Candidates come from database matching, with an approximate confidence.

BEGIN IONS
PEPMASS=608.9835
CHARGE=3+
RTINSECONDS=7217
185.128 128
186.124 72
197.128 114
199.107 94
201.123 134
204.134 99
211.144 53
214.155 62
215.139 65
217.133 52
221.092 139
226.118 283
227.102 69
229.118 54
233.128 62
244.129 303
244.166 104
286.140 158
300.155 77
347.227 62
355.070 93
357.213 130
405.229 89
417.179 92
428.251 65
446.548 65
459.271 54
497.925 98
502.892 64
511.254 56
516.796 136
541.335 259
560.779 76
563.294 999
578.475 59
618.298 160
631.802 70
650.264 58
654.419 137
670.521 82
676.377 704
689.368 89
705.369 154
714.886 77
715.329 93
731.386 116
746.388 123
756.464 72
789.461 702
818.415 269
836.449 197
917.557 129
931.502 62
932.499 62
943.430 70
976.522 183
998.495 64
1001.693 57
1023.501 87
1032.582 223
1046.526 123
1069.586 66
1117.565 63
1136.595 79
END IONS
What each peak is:
y(3) +MVR	405.229
y(6) +GKD	705.369
y(9) +TAV	976.522
y(14)²⁺	746.388
y(14)³⁺	497.925
b(2) +YG	221.092
Hits:
* YGIPTM(+15.99)AVTAVGKDMVR [high, 90%]
Modifications: oxidation on M6 | Chemical formula: C79H133N21O24S2 | Theoretical neutral mass: 1823.9274 Da | Share of listed intensity explained: 9% | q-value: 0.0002 | From protein: Uncharacterized protein (CT1773, Q8KBL3) | Taxon: Chlorobaculum tepidum | Order taken from the database: Y1-G2, P4-V8, T9-V11, G12-D14, M15-R17

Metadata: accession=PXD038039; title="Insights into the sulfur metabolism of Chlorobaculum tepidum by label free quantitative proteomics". The analysed material came from Chlorobaculum tepidum TLS. Experimental condition: material: whole cell lysate; time: 40 hours post incubation. Peptides were produced with trypsin as the protease. MS2 fragmentation method: HCD.